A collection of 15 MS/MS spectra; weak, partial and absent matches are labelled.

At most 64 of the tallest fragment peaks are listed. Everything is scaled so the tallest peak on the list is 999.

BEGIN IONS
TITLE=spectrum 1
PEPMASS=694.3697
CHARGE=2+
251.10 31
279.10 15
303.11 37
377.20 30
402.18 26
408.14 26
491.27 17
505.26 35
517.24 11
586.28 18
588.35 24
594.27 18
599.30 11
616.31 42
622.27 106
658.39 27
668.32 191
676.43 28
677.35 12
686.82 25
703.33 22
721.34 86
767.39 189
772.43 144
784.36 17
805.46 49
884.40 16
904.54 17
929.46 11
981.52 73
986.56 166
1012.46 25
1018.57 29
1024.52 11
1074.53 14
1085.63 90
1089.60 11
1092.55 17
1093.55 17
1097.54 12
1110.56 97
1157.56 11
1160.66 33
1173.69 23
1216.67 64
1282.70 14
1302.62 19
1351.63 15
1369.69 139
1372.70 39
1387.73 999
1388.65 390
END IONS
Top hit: GNMVK[hydroxyisobutyryl]NAQLAGAK (prob. 90%)
Modifications: hydroxyisobutyrylation on K5
Molecular formula: C58H102N18O19S
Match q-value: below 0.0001
Taxon: Mus musculus
Observed mass: 1386.725 Da
Annotation: parent (1387.73), y9 (986.56), y8 (772.43), y10 (1085.63), y11 (1216.67), b5 (616.31), b3 (303.11), y7 (658.39), b4 (402.18), b7-NH3 (784.36), b9-H2O (1024.52), b8 (929.46)

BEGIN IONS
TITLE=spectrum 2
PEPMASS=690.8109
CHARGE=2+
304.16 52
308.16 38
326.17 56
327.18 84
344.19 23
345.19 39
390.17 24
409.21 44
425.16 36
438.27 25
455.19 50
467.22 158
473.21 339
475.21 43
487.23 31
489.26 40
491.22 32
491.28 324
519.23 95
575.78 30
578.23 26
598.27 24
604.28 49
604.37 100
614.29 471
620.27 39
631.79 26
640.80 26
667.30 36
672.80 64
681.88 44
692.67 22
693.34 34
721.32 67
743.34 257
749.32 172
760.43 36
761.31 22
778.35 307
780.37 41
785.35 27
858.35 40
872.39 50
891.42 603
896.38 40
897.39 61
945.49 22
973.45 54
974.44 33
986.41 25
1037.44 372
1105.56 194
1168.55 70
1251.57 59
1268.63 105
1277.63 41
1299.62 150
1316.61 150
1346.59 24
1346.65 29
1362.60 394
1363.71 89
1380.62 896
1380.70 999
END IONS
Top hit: EK[hydroxyisobutyryl]M[Oxidation]FEFYER (prob. 90%)
Modifications: hydroxyisobutyrylation on K2 and oxidation on M3
Molecular formula: C63H89N13O20S
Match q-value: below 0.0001
Taxon: Mus musculus
Observed mass: 1379.607 Da
Annotation: parent (1380.62), y4 (614.29), y7 (1037.44), b3-H2O (473.21), y5 (743.34), b5-H2O (749.32), y3 (467.22), y8 (1251.57), b2-H2O (326.17), y7-CH4SO (973.45), y2 (304.16), y6-H2O (872.39), b6-H2O (896.38), b4-H2O (620.27), b3 (491.22)

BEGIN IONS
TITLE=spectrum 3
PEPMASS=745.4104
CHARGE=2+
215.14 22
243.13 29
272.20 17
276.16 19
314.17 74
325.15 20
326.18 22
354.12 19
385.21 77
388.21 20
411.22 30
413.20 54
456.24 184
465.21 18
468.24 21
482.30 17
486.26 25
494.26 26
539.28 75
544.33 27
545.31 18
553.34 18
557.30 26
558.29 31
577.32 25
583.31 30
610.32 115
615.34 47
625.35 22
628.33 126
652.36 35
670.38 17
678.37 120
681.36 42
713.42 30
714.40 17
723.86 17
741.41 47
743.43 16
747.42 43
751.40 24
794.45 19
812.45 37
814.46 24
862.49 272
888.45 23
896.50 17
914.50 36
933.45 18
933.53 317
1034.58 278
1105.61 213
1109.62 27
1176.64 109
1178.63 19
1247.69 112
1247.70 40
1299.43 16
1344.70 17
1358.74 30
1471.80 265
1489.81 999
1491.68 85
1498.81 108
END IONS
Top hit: LEAAATALATK[hydroxyisobutyryl]SEK (prob. 90%)
Modifications: hydroxyisobutyrylation on K11
Molecular formula: C64H112N16O24
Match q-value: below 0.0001
Taxon: Mus musculus
Observed mass: 1488.806 Da
Annotation: parent (1489.81), y8 (933.53), y9 (1034.58), y7 (862.49), y10 (1105.61), b5 (456.24), b7 (628.33), y5 (678.37), b7-H2O (610.32), y12 (1247.69), y11 (1176.64), b4 (385.21), b6-H2O (539.28), b3 (314.17), y12-H2O^2+ (615.34), b8 (741.41), b9 (812.45), y13-H2O (1358.74), a8 (713.42), b2 (243.13), b11-H2O (1109.62), b6 (557.30), y4 (577.32), a2 (215.14), y2 (276.16), b9-H2O (794.45)

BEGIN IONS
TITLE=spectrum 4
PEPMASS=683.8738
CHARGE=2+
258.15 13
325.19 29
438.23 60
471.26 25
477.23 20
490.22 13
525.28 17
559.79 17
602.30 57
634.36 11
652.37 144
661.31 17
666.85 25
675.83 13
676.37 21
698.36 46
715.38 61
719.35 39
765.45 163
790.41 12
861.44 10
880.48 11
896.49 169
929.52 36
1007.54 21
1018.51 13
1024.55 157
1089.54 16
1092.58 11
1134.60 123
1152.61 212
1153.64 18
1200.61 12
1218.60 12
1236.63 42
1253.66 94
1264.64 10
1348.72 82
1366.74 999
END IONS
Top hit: LTQQMIK[hydroxyisobutyryl]YQK (prob. 90%)
Modifications: hydroxyisobutyrylation on K7
Molecular formula: C61H103N15O18S
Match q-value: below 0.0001
Taxon: Mus musculus
Observed mass: 1365.733 Da
Annotation: parent (1366.74), y8 (1152.61), y6 (896.49), y5 (765.45), y7 (1024.55), y4 (652.37), y9 (1253.66), b6 (715.38), y3 (438.23), b5 (602.30), b6-NH3 (698.36), y9-NH3 (1236.63), b7 (929.52), b3-H2O (325.19), b4 (471.26), y7-NH3 (1007.54), y2-NH3 (258.15), y4-H2O (634.36), b8 (1092.58)

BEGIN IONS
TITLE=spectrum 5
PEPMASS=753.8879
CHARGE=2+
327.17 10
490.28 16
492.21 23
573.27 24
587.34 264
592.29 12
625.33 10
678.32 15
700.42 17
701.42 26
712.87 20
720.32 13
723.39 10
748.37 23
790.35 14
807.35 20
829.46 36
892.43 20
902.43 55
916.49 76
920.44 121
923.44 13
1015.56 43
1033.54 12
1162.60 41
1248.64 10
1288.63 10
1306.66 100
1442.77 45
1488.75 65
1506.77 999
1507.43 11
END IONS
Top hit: SLGSM[Oxidation]VSEIPEK[hydroxyisobutyryl]K (prob. 90%)
Modifications: oxidation on M5 and hydroxyisobutyrylation on K12
Molecular formula: C64H111N15O24S
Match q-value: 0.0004
Observed mass: 1505.761 Da
Specificity: one end was not made by the enzyme
Annotation: parent (1506.77), y4 (587.34), b9 (920.44), y11 (1306.66), y7 (916.49), b9-H2O (902.43), y8 (1015.56), y9 (1162.60), y6 (829.46), b6-H2O (573.27), b5 (492.21), b8 (807.35), y5 (700.42), y3 (490.28), b7 (678.32), y10^2+ (625.33), y11-H2O (1288.63), b4-H2O (327.17)

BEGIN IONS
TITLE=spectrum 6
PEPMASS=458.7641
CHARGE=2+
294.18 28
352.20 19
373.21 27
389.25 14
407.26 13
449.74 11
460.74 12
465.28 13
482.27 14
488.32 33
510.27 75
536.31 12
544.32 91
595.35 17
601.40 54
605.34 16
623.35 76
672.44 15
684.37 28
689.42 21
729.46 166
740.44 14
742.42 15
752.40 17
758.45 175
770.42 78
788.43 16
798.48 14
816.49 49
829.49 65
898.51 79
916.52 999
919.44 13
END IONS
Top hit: SAK[hydroxyisobutyryl]HIFK (prob. 90%)
Modifications: hydroxyisobutyrylation on K3
Molecular formula: C43H69N11O11
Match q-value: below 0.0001
Taxon: Mus musculus
Observed mass: 915.514 Da
Annotation: parent (916.52), y5 (758.45), y4 (544.32), b6 (770.42), b5 (623.35), b4 (510.27), y6 (829.49), y2 (294.18), b3 (373.21), b6-H2O (752.40), a5 (595.35), b5-H2O (605.34), a6 (742.42), y3-H2O (389.25), a4 (482.27), internal-K[hydroxyisobutyryl]HI (465.28), y3 (407.26), internal-AK[hydroxyisobutyryl]HI (536.31)

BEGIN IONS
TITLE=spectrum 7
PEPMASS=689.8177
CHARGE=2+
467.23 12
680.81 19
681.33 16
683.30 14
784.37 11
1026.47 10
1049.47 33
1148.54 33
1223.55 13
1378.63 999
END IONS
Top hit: TEVHESYYK[hydroxyisobutyryl]H (prob. 40%)
Observed mass: 1377.621 Da
Annotation: parent (1378.63), y8 (1148.54), y7 (1049.47), parent-H2O^2+ (680.81), b6 (683.30), b9 (1223.55), b4 (467.23)

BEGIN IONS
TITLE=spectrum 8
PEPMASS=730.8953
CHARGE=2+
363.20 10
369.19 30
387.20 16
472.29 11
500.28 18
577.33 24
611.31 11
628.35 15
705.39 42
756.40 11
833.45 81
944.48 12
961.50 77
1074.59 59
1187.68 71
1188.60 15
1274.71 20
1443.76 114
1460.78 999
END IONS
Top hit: WSLLQQQK[hydroxyisobutyryl]TSR (prob. 90%)
Modifications: hydroxyisobutyrylation on K8
Molecular formula: C64H105N19O20
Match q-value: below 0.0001
Taxon: Mus musculus
Observed mass: 1459.776 Da
Annotation: parent (1460.78), y6 (833.45), y7 (961.50), y9 (1187.68), y8 (1074.59), y5 (705.39), b3-H2O (369.19), y4 (577.33), y10 (1274.71), b4 (500.28), b3 (387.20), b5 (628.35), y7-NH3 (944.48), b6 (756.40), a4 (472.29), b5-NH3 (611.31), y3 (363.20)

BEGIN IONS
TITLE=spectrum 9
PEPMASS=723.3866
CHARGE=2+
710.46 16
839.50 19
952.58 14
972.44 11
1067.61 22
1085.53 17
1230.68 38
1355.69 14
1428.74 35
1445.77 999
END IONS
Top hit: TNYDIEHVIK[hydroxyisobutyryl]K (prob. 40%)
Observed mass: 1444.759 Da
Annotation: parent (1445.77), y9 (1230.68), y8 (1067.61), y6 (839.50), b9 (1085.53), y5 (710.46), y7 (952.58), b8 (972.44)

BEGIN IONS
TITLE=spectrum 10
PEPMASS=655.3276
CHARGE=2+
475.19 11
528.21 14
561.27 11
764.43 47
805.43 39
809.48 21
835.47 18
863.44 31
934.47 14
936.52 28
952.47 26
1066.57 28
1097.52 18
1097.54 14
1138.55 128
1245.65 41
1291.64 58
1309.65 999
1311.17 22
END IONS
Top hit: AVWM[Oxidation]EDTK[Lactyl]LK at M+1 (prob. 35%)
Observed mass: 1308.641 Da (M+1 peak)
Annotation: y8 (1138.55), y6 (805.43), y7 (952.47), y7-H2O (934.47), y8-NH3^2+ (561.27)

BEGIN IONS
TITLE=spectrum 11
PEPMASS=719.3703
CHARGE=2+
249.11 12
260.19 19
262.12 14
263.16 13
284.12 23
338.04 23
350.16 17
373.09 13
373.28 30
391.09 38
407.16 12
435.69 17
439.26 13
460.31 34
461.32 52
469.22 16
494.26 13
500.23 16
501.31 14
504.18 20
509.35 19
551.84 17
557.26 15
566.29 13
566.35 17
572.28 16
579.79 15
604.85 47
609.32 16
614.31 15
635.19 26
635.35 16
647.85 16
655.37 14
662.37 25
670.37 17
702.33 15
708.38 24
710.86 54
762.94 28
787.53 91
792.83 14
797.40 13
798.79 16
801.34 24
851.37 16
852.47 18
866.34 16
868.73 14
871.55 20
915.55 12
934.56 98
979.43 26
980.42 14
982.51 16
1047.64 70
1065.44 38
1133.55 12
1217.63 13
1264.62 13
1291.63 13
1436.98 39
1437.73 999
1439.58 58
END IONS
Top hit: DDC[Carbamidomethyl]LM[Oxidation]K[hydroxyisobutyryl]LSILK (prob. 90%)
Modifications: carbamidomethylation on C3, oxidation on M5 and hydroxyisobutyrylation on K6
Molecular formula: C61H108N14O21S2
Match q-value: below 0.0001
Taxon: Mus musculus
Observed mass: 1436.726 Da
Annotation: parent (1437.73), y7 (934.56), y6 (787.53), y8 (1047.64), parent-NH3^2+ (710.86), b3 (391.09), b8 (1065.44), y4 (460.31), y3 (373.28), b6-CH4SO (801.34), b4 (504.18), y2 (260.19), b10 (1291.63)

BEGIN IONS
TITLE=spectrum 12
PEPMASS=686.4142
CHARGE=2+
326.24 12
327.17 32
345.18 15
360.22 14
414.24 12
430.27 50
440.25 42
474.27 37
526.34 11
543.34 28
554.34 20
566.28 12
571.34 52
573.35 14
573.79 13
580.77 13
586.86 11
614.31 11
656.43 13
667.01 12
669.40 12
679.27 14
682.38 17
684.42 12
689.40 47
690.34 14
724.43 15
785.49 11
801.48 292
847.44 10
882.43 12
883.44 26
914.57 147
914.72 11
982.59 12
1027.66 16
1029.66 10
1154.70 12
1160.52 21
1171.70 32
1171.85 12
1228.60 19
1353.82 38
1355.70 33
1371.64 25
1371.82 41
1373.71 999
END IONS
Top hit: SLSGLILK[hydroxyisobutyryl]NNVK (prob. 90%)
Modifications: hydroxyisobutyrylation on K8
Molecular formula: C61H110N16O19
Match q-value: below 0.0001
Observed mass: 1370.814 Da
Annotation: y6 (801.48), y7 (914.57), b6 (571.34), b5-H2O (440.25), parent (1371.82), y4 (474.27), b4-H2O (327.17), y10 (1171.70), y8 (1027.66), b4 (345.18), y3 (360.22), a7 (656.43), b7 (684.42)

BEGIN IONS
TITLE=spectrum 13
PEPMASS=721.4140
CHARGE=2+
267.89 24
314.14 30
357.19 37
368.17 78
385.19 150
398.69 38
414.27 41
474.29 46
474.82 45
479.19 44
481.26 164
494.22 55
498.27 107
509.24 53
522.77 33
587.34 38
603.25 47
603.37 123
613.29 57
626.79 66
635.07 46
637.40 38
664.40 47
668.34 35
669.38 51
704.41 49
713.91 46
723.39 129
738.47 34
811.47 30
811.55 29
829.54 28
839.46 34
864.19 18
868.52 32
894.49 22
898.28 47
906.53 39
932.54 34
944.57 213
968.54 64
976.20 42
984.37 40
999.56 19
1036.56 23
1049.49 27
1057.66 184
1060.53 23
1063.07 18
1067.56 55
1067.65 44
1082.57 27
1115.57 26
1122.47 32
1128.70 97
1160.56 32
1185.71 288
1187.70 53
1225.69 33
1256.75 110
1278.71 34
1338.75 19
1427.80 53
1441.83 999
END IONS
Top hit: NAAGALDLLK[hydroxyisobutyryl]ELK (prob. 80%); alternatively NAAGALDLLKELK[hydroxyisobutyryl] (prob. 10%)
The site of the modification is ambiguous.
Taxon: Mus musculus
Observed mass: 1440.813 Da
Annotation (first sequence): parent (1441.83), y10 (1185.71), y7 (944.57), y8 (1057.66), b5 (385.19), y4 (603.37), y11 (1256.75), b6 (498.27), y9 (1128.70), b7 (613.29), y12^2+ (664.40), a5 (357.19), b9 (839.46), b12-NH3 (1278.71), b4 (314.14), a9 (811.47), y6 (829.54), b10-NH3 (1036.56)

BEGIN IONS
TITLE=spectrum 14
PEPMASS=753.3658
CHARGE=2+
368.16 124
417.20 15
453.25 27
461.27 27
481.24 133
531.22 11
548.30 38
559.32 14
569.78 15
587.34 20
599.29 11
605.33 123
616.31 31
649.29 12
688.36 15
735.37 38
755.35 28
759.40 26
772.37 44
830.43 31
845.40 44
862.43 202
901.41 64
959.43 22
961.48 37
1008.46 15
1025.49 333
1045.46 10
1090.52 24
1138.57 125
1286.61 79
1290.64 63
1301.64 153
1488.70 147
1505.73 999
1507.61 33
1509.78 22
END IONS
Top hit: GFYIYQEGSK[Lactyl]NK (prob. 90%)
Modifications: lactylation on K10
Molecular formula: C69H100N16O22
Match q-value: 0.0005
Taxon: Mus musculus
Observed mass: 1504.717 Da
Annotation: parent (1505.73), y8 (1025.49), y7 (862.43), y10 (1301.64), b4 (481.24), y9 (1138.57), b3 (368.16), y5 (605.33), b7 (901.41), b6 (772.37), y7-NH3 (845.40), y4 (548.30), y3 (461.27), a4 (453.25), y8-NH3 (1008.46), y9^2+ (569.78), b9 (1045.46)

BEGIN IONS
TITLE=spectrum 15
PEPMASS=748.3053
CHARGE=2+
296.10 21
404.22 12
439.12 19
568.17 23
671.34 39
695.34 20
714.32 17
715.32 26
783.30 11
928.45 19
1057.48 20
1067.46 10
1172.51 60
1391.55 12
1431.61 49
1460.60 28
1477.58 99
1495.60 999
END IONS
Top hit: C[Carbamidomethyl]YDEK[hydroxyisobutyryl]M[Oxidation]YDAAK (prob. 40%)
Observed mass: 1494.596 Da
Annotation: parent (1495.60), y9 (1172.51), b4 (568.17), a2 (296.10), y8 (1057.48), b3 (439.12), y7 (928.45), y6 (714.32), y4 (404.22)

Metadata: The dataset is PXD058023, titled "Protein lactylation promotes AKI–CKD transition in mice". Biological source: Mus musculus. The sample was digested using trypsin. MS/MS acquired on timsTOF Pro. Charge deconvolution was applied to those fragments whose charge was readable.